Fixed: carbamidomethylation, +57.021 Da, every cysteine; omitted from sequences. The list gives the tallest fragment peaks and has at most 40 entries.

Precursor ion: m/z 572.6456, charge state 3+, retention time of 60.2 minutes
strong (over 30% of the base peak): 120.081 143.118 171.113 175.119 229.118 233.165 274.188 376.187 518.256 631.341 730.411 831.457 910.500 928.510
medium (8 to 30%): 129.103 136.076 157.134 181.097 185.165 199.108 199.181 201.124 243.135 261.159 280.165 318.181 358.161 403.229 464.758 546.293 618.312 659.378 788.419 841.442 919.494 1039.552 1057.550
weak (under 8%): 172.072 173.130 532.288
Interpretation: unassigned
Precursor neutral mass: 1714.915 Da

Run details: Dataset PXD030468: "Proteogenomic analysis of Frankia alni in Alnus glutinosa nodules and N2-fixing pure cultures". Sample conditions: organism: Frankia alni; strain: ACN14a. The digest was prepared with trypsin. Acquired on Q Exactive HF.